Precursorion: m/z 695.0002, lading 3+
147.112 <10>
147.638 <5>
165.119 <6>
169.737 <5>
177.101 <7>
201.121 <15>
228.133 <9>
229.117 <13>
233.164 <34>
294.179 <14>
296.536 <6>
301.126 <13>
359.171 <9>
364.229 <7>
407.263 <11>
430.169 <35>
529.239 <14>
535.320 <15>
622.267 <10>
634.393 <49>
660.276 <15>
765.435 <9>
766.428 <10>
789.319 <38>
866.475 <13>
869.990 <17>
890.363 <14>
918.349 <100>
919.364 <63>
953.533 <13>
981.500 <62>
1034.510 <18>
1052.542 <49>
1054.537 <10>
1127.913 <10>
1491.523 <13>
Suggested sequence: YHEVMEEIADTMVQIFK
How sure: near certain, 99%
Calculated monoisotopic mass: 2081.9802 Da | Bond coverage: 14 of 16 | Observed mass: 2081.979 Da
Fragment assignments: y1 147.112 | y2 294.179 | y3 407.263 | y4 535.320 | y5 634.393 | y6 765.435 | y7 866.475 | y8 981.500 | y9 1052.542 | b2 301.126 | b3 430.169 | b4 529.239 | b5 660.276 | b6 789.319 | int(EV-CO) 201.121 | int(VQ) 228.133 | int(EV) 229.117 | int(MVQ) 359.171

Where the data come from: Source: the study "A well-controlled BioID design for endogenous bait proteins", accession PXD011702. This sample is of Homo sapiens origin. Conditions of this sample: strain: HCT116; material: cells; treatment: doxorubicin and biotin; dose: doxorubicin 1 µM; biotin 50 µM; time: 24 h; medium: McCoy's 5A with dialyzed FBS; extract: streptavidin enrichment of biotinylated proteins. Protease for the digest: trypsin. Instrument for these spectra: Q Exactive. Processing: isotope clusters collapsed and converted to charge 1; other peaks left as measured.